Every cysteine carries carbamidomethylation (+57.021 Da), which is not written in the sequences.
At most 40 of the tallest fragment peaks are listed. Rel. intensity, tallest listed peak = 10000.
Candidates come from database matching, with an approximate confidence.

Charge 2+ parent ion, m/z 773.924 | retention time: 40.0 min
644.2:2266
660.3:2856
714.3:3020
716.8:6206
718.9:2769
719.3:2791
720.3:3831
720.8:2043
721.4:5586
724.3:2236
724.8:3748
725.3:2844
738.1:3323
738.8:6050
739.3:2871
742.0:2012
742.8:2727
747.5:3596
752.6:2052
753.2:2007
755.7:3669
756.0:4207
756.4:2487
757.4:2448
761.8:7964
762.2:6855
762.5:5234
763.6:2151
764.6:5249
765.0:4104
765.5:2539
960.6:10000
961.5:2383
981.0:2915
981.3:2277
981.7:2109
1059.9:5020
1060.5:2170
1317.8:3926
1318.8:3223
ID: TKGNSVGGVVTCIVR - 90%
Modified residues: only the fixed ones | Elemental formula: C64H115N21O21S | Calculated mass: 1545.8297 Da | Cleavages seen: 5 of 14 | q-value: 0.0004 | Order not fixed by the main ion series: T1-K2, G3-S5, G8-V9, V10-R15
Explained peaks: y6 at 747.5; y9 at 960.6; y10 at 1059.9; y13 at 1317.8; b7 at 644.2; prec-H2O²⁺ at 765.0; y9+i at 961.5; y13+i at 1318.8

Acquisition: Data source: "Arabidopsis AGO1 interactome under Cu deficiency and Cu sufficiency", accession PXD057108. The sample was taken from Arabidopsis thaliana. The sample: strain: Col-0; material: seedlings; time: 12 days growth; extract: Strep-Tactin affinity purification of TST-AGO1 complexes. Protease used: trypsin. MS/MS on Orbitrap Fusion, fragmentation by CID. Expect fragment mass errors of up to 0.5 m/z.